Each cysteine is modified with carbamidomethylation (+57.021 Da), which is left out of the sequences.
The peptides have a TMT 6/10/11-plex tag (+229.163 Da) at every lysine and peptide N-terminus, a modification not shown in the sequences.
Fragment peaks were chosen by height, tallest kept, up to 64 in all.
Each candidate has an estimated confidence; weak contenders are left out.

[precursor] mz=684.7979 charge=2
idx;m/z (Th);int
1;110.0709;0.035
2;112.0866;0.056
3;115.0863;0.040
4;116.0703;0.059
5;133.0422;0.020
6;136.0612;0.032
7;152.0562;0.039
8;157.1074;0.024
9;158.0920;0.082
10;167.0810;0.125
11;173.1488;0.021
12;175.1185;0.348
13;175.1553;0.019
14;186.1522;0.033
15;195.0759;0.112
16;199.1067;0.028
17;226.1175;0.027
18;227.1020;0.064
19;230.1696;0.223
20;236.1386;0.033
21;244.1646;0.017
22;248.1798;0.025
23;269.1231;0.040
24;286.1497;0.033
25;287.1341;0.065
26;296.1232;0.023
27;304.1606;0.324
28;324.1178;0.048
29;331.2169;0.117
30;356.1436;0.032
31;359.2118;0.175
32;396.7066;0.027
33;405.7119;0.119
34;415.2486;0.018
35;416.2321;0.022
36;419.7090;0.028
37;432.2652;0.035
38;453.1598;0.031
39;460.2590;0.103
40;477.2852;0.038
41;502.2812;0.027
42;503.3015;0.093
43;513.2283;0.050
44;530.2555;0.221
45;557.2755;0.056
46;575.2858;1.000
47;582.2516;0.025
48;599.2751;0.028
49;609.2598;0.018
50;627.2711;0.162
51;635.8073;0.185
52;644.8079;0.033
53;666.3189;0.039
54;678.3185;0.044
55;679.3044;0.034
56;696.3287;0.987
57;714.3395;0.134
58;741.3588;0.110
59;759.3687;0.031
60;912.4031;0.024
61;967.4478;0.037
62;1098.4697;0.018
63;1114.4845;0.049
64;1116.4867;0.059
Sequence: ETDPS[+79.9663]PEER
Certainty: 99%
Mods: phosphorylation on S5
Chemical formula: C50[13C]4H87N13[15N]O25P
Monoisotopic mass: 1367.5809 Da
Mass error: +0.3 ppm
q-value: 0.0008
Protein: Band 4.1-like protein 1 (EPB41L1, Q9H4G0)
Residues: 866-874
Annotation: R-NH3 immonium 112.0866, y1-H2O 157.1074, y1-NH3 158.0920, y1 175.1185, internal PE-CO 199.1067, internal PE 227.1020, cleaved tag 230.1696, y2-H2O 286.1497, y2-NH3 287.1341, y2 304.1606, a1 331.2169, internal PEE 356.1436, b1 359.2118, a2 432.2652, b2 460.2590, y4-NH3 513.2283, y4 530.2555, b3-H2O 557.2755, b3 575.2858, y5-H3PO4 599.2751, prec-H3PO4^2+ 635.8073, y6-H3PO4 696.3287, b5-H3PO4 741.3588, y8-H3PO4 912.4031, b7-H3PO4 967.4478

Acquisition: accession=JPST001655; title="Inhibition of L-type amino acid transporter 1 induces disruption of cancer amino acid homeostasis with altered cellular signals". Derived from Homo sapiens. Digested with trypsin. Data were collected on Q Exactive.